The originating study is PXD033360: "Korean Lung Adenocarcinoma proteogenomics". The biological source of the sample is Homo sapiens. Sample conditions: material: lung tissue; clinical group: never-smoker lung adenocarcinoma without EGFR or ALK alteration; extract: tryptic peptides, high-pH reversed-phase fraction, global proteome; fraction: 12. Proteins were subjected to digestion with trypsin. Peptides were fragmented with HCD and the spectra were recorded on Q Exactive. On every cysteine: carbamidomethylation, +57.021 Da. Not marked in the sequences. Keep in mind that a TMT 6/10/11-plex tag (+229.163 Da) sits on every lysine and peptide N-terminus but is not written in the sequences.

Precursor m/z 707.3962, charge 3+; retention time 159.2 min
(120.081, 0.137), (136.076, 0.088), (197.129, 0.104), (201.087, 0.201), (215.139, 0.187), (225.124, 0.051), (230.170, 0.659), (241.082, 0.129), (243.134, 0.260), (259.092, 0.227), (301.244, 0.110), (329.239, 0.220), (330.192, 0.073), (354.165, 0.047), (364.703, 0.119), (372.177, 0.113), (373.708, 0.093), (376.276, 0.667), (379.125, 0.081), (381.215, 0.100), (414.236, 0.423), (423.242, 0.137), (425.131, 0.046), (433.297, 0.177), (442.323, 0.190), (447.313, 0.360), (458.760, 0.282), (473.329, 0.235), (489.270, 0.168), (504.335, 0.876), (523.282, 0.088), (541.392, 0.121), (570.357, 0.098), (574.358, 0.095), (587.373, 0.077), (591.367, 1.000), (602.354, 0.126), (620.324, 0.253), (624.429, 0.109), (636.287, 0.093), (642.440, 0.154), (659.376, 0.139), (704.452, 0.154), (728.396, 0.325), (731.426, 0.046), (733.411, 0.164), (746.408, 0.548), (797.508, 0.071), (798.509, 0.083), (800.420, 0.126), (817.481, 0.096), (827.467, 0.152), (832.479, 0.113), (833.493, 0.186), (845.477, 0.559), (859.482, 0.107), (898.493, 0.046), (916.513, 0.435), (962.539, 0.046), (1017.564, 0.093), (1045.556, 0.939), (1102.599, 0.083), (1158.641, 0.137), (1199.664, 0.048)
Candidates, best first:
  VCIGSVAELEELSGAK (99%)
PTMs: only the fixed ones; Calculated mass: 2119.1601 Da; Precursor error: +3.2 ppm; Intensity explained: 69%; Bond coverage: 15 of 15; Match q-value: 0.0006
Peaks accounted for:
201.087	internal-AE
215.139	internal-EL-CO
225.124	internal-EL-H2O
230.170	tag ion
241.082	internal-EE-H2O
243.134	internal-EL
259.092	internal-EE
301.244	a1
329.239	b1
354.165	internal-ELE-H2O
372.177	internal-ELE
376.276	y1
447.313	y2
489.270	b2
504.335	y3
574.358	a3
591.367	y4
602.354	b3
659.376	b4
704.452	y5
728.396	b5-H2O
746.408	b5
817.481	a6
827.467	b6-H2O
833.493	y6
845.477	b6
916.513	b7
962.539	y7
1017.564	a8
1045.556	b8
1158.641	b9